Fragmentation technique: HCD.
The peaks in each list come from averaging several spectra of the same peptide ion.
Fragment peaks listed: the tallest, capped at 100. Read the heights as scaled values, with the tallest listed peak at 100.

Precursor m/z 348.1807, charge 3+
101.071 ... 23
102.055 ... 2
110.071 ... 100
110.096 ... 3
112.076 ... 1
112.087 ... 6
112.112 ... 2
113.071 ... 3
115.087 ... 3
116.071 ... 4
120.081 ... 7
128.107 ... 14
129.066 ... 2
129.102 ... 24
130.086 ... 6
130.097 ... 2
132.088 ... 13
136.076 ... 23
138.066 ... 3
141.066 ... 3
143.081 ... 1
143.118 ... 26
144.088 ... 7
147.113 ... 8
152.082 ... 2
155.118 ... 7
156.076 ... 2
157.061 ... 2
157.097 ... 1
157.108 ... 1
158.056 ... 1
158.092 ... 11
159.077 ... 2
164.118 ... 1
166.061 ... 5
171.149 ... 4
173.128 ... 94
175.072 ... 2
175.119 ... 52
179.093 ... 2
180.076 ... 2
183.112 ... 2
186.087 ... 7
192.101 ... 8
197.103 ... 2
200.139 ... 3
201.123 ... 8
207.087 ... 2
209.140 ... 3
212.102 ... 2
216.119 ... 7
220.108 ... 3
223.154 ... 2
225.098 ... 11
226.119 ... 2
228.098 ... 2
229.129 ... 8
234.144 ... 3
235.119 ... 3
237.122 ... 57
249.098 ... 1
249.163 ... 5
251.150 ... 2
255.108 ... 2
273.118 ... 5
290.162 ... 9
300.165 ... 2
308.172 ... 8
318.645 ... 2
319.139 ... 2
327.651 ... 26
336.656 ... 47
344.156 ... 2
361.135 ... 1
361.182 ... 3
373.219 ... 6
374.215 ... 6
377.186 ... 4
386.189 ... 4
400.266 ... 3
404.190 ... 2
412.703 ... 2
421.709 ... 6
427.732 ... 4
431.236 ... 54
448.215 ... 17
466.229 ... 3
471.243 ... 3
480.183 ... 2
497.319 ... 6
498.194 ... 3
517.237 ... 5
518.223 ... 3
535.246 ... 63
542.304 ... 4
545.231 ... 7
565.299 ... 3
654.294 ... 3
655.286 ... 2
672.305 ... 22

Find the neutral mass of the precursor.
Result 1041.520 Da; calc: (m/z − 1.00728) × 3.

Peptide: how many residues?
Length: 10 residues.

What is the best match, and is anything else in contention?
TVAVHSSADR
ID confidence: very high, 99%

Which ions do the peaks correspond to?
175.119 is y1 +R; 361.182 is y3 +AD; 448.215 is y4 +S; 535.246 is y5 +S; 672.305 is y6 +H; 336.656 is y6 2+; 386.189 is y7 2+ +V; 421.709 is y8 2+ +A; 471.243 is y9 2+ +V; 201.123 is b2 +TV; 157.108 is y1-H2O; 158.092 is y1-NH3; 273.118 is y2-NH3; 344.156 is y3-NH3; 517.237 is y5-H2O; 518.223 is y5-NH3; 654.294 is y6-H2O; 327.651 is y6-H2O 2+; 412.703 is y8-H2O 2+; 183.112 is b2-H2O; 173.128 is a2; 141.066 is internal SA-H2O; 157.061 is internal SS-H2O; 159.077 is internal SA; 175.072 is internal SS; 197.103 is internal HS-CO; 207.087 is internal HS-H2O; 225.098 is internal HS; 308.172 is internal AVH; 361.135 is internal SSAD; 110.071 is immonium H; 112.087 is immonium R-NH3

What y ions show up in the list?
y1, y3, y4, y5, y6, y7, y8 and y9.

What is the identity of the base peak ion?
Peak m/z 110.071 -> immonium H: the immonium ion of histidine.